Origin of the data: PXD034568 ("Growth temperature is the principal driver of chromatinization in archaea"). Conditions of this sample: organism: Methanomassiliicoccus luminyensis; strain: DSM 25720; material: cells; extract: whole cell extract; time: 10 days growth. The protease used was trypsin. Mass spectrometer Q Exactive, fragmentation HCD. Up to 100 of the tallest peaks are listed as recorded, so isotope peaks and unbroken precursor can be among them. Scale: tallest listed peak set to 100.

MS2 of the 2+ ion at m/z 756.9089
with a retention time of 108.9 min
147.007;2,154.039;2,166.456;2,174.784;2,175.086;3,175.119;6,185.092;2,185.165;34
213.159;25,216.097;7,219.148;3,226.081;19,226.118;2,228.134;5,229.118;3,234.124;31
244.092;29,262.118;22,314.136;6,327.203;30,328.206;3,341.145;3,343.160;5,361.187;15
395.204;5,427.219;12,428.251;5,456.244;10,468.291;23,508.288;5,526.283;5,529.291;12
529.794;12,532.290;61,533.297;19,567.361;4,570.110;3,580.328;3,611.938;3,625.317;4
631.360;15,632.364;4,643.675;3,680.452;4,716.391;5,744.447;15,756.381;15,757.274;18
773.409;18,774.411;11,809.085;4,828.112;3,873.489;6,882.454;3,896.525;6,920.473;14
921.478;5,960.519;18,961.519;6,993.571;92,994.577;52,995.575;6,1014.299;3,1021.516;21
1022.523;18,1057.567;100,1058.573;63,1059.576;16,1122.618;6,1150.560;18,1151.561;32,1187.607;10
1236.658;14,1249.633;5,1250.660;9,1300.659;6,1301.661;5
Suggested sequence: VINEPSELVPM(ox)LR (0.99)
Modified residues: oxidation on M11
Elemental formula: C66H113N17O21S
Calculated monoisotopic mass: 1511.8018 Da
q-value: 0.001
Precursor neutral mass: 1511.803 Da
Residues whose order the peaks leave open: V1-I2, P10-L12
Peaks accounted for: y(1) = 175.119, y(4) = 532.290, y(5) = 631.360, y(6) = 744.447, y(7) = 873.489, y(8) = 960.519, y(9) = 1057.567, y(9)²⁺ = 529.291, y(11) = 1300.659, b(2) = 213.159, b(3) = 327.203, b(4) = 456.244, b(8) = 882.454, y(4)-CH4SO = 468.291, y(5)-CH4SO = 567.361, y(8)-CH4SO = 896.525, y(9)-CH4SO = 993.571, y(10)-CH4SO = 1122.618, y(11)-CH4SO = 1236.658, a(2) = 185.165, a(4) = 428.251, int(EPS) = 314.136, int(NEP) = 341.145, int(PSEL) = 427.219, int(PSELV) = 526.283, b(3) iso1 = 328.206, y(9)²⁺ iso1 = 529.794, y(4) iso1 = 533.297, y(5) iso1 = 632.364, y(8) iso1 = 961.519, y(9)-CH4SO iso1 = 994.577, y(9)-CH4SO iso2 = 995.575, y(9) iso1 = 1058.573, y(9) iso2 = 1059.576, y(11) iso1 = 1301.661